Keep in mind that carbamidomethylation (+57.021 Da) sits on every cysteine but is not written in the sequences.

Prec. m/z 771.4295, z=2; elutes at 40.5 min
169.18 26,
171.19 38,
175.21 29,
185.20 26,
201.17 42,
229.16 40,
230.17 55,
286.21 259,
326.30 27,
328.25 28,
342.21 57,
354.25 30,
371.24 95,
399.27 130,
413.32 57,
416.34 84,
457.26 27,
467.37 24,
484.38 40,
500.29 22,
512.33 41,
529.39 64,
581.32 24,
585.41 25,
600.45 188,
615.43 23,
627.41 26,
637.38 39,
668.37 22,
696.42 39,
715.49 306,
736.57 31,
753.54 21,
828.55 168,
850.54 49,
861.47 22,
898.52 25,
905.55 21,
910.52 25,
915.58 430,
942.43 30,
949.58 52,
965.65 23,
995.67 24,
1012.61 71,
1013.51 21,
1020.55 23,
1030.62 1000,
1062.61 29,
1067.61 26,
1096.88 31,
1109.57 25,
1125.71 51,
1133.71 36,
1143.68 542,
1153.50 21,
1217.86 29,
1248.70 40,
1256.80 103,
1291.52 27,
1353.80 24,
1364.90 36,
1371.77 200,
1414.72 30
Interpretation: AVDLLDSIDAIQIR (99%)
PTMs: none | Formula: C67H116N18O23 | Explained intensity: 76% | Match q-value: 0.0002 | Observed mass: 1540.844 Da | Order taken from the database: A1-V2, Q12-I13
Assigned peaks:
ion	m/z
y(1)+	175.21
y(3)+	416.34
y(4)+	529.39
y(5)+	600.45
y(6)+	715.49
y(7)+	828.55
y(8)+	915.58
y(9)+	1030.62
y(10)+	1143.68
y(11)+	1256.80
y(12)+	1371.77
b(2)+	171.19
b(3)+	286.21
b(4)+	399.27
b(6)+	627.41
b(9)+	942.43
y(8)-NH3+	898.52
y(9)-H2O+	1012.61
y(10)-H2O+	1125.71
y(12)-H2O+	1353.80
b(7)-H2O+	696.42
b(10)-H2O+	995.67
a(4)+	371.24
a(5)+	484.38

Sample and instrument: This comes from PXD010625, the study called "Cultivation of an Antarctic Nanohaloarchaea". The sample: run type: fraction series; organism: Candidatus Nanohaloarchaeum antarcticus with Halorubrum lacusprofundi (enrichment co-culture); material: cells (whole cell protein extract); extract: SDS-PAGE gel slice, in-gel trypsin digest; fraction: gel slice below 52 kDa. Digested with trypsin. Mass spectrometer used: Orbitrap Fusion Lumos. MS2 resolution: low (0.5 m/z tolerance).